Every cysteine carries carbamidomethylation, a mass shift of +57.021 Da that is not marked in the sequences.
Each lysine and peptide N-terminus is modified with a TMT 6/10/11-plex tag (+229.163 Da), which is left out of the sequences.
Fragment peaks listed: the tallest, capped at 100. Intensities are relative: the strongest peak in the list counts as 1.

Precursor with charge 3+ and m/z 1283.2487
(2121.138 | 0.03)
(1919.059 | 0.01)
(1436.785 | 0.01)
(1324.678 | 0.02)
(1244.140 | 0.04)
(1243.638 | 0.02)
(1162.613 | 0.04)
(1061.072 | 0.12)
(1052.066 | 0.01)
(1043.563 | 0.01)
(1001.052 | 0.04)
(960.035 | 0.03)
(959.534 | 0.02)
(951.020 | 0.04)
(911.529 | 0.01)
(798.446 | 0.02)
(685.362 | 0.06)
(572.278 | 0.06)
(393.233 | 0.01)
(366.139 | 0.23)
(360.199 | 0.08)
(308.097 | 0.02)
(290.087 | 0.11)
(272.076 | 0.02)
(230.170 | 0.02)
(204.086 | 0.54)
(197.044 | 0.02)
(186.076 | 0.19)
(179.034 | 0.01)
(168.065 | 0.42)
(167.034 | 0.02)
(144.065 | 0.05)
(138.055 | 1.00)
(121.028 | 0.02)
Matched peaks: 138.055 [ox HexNAc fragment], 144.065 [ox HexNAc fragment], 168.065 [ox HexNAc-2H2O], 186.076 [ox HexNAc-H2O], 204.086 [ox HexNAc], 230.170 [cleaved tag], 290.087 [ox NeuGc-H2O], 308.097 [ox NeuGc], 360.199 [y3], 366.139 [ox HexHexNAc], 393.233 [b1], 572.278 [y5], 685.362 [y6], 798.446 [y7], 911.529 [y8], 959.534 [Y0²⁺], 960.035 [Y0²⁺+i], 1061.072 [Y1²⁺], 1162.613 [Y2²⁺], 1243.638 [Y3²⁺], 1244.140 [Y3²⁺+i], 2121.138 [Y1]
Leading candidate: YTGN[Glycan:HexNAc4Hex5NeuGc1]ASALLILPDQGR, 90%
Modifications: an N-glycan of composition HexNAc4Hex5NeuGc1 on N4; Elemental formula: C155[13C]4H260N27[15N]O80; Calculated mass: 3846.7242 Da; Precursor error: +0.0 ppm; Intensity explained: 93%; From protein: Serine protease inhibitor A3K (Serpina3k, P07759); Position in protein: 267-282

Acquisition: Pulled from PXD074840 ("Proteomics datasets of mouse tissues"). The sample is from Mus musculus. Sample details: strain: C57BL/6N; sex: male and female mixed in TMT set. The digest was prepared with trypsin. For these measurements the instrument was Orbitrap Exploris 240 and fragmentation was done by HCD.